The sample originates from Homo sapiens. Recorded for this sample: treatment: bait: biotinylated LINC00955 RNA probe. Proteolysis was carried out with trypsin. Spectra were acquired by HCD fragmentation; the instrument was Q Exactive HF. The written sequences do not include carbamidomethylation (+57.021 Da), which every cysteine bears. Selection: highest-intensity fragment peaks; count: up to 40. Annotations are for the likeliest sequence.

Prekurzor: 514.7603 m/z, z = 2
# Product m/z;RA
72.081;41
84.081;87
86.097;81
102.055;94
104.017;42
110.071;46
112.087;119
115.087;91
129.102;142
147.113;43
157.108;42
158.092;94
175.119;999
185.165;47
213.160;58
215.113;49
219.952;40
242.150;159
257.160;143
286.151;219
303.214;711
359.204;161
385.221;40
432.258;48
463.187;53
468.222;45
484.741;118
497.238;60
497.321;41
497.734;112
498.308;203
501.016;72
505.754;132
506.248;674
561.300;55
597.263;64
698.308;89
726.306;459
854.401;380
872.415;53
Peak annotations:
ion	m/z
y1 +R	175.119
y2 +K	303.214
y3 +E	432.258
y4 +E	561.300
y5²⁺ +R	359.204
b4	468.222
b5 +E	597.263
b6 +E	726.306
b7 +K	854.401
y1-H2O	157.108
y1-NH3	158.092
a6	698.308
parent-H2O²⁺	505.754
parent-NH3²⁺	506.248
ER internal	286.151
imm(K-NH3)	84.081
imm(E)	102.055
imm(R-NH3)	112.087
Peptide: (pyro)-QAEREEKR
Estimated probability: 99%
Mass error: +1.3 ppm
Explained intensity: 72%
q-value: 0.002
Measured neutral mass: 1027.506 Da
Order not fixed by the main ion series: Q1-E3